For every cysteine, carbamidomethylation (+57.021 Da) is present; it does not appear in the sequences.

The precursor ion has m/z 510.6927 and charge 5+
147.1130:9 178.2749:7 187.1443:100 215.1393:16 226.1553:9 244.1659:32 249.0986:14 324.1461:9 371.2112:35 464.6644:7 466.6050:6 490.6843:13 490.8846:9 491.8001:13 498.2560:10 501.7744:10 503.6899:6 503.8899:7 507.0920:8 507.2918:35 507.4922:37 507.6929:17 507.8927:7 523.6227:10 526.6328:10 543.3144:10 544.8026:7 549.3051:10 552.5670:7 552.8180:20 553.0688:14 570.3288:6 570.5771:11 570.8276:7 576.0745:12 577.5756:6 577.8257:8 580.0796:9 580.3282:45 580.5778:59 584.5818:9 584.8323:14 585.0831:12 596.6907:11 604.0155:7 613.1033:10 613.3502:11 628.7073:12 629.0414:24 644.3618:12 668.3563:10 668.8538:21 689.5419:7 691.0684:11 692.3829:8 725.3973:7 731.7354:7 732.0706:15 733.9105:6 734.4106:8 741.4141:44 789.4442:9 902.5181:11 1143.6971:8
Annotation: 187.1443 -> a2, 741.4141 -> y7, 507.4922 -> prec-NH3^5 iso1, 371.2112 -> y7^2, 507.2918 -> prec-NH3^5, 244.1659 -> y2, 629.0414 -> y17^3 iso1, 507.6929 -> prec-NH3^5 iso2, 215.1393 -> b2, 732.0706 -> b19^3 iso1, 491.8001 -> y9^2, 628.7073 -> y17^3, 644.3618 -> y6, 543.3144 -> y5, 498.2560 -> internal PTGEI, 147.1130 -> y1, 226.1553 -> y2-H2O, 507.0920 -> prec-H2O^5, 577.8257 -> y11^2, 507.8927 -> prec-NH3^5 iso3, 731.7354 -> b19^3
Suggested sequence: TLQHWPHIIRIGDLKPTGEIPK
Confidence in the match: 99%
Other possibilities: none
Molecular formula: C118H189N33O30; Theoretical neutral mass: 2548.4278 Da; Error: -0.3 ppm; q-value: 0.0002; Neutral mass: 2548.427 Da; Order taken from the database: T1-L2, Q3-W5, P6-I11, G12-D13, L14-K15, G18-E19

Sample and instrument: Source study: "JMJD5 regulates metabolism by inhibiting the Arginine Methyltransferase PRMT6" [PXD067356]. Species listed for the study: Homo sapiens and Mus musculus. Conditions of this sample: genotype: JMJD5 wild type. Proteins were cut into peptides with trypsin. Fragmentation by HCD; spectra measured on Orbitrap Fusion Lumos.